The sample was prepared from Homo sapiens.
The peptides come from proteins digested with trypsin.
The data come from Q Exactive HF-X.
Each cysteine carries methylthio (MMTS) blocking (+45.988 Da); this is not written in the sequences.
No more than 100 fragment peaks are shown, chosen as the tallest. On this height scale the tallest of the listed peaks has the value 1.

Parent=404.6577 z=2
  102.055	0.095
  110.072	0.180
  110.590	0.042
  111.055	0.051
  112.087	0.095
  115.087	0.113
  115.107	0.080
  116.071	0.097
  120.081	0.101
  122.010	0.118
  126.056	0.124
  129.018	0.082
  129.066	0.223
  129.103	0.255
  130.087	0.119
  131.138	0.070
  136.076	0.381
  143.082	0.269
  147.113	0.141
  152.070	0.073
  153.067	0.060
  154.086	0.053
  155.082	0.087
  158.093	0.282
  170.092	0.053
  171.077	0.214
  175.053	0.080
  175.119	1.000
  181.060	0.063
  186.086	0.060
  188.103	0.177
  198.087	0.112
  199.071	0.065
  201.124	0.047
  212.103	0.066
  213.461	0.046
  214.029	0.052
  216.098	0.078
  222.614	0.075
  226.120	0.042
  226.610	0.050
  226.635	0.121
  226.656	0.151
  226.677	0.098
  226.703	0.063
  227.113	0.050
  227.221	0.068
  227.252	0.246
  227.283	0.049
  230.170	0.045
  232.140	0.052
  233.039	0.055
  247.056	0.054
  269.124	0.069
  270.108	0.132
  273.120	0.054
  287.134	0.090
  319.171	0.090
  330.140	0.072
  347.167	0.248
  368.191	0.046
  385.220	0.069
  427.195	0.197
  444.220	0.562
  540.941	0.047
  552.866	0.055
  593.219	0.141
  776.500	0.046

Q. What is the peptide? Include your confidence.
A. NTCPGDR
Estimated confidence: 90%

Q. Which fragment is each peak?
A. 175.119 y1 | 444.220 y4 | 158.093 y1-NH3 | 347.167 y3 | 427.195 y4-NH3 | 188.103 a2 | 593.219 y5 | 270.108 PGD internal | 198.087 b2-H2O | 112.087 imm. R-NH3 | 216.098 b2 | 222.614 y4 2+ | 330.140 y3-NH3 | 199.071 b2-NH3 | 273.120 y2-NH3